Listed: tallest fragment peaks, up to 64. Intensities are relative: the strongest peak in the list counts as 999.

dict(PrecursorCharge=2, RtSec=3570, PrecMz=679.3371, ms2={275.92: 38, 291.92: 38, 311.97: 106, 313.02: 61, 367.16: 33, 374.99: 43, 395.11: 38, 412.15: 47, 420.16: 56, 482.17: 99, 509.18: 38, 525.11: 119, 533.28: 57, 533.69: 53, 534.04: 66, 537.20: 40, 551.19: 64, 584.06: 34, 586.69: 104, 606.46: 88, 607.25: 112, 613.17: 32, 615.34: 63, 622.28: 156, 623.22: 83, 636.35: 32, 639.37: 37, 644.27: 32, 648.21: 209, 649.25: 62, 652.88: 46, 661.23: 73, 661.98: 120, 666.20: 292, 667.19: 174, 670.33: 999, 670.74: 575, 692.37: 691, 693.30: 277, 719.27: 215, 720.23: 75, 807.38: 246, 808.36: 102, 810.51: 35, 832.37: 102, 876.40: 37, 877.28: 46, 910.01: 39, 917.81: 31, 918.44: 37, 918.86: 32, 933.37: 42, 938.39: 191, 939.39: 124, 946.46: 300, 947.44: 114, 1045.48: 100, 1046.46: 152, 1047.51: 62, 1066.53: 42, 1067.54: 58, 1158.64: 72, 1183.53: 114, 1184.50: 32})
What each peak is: y2 +HR at 311.97, y4 +GI at 482.17, y6 +PL at 692.37, y7 +D at 807.38, y8 +M at 938.39, y9 +Q at 1066.53, y9++ at 533.69, y10++ +F at 607.25, b4 at 420.16, b5 +M at 551.19, b6 +D at 666.20, b8 +PL at 876.40, b9 +G at 933.37, b10 +I at 1046.46, b11 +H at 1183.53, b5-H2O at 533.28, b6-H2O at 648.21, precursor-H2O++ at 670.33, y6 M+1 at 693.30, y7 M+1 at 808.36, y8 M+1 at 939.39, b10 M+1 at 1047.51, b11 M+1 at 1184.50
Ranked matches: {"SGFQMDPLGIHR": "very high"}
Calculated monoisotopic mass: 1356.6609 Da | Precursor error: -0.9 ppm | Share of listed intensity explained: 54% | Bonds covered: 9 of 11 | Termini: one end was not made by the enzyme | Stretches of unproven order: S1-G2, P7-L8

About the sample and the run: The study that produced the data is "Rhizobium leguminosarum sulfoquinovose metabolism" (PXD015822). Taxonomy: Rhizobium cf. leguminosarum. Sample conditions: material: whole cell lysate; treatment: sulfoquinovose. The protease here was trypsin. Instrument = LTQ Orbitrap Elite; fragmentation = CID. MS2 resolution: low (0.5 m/z tolerance).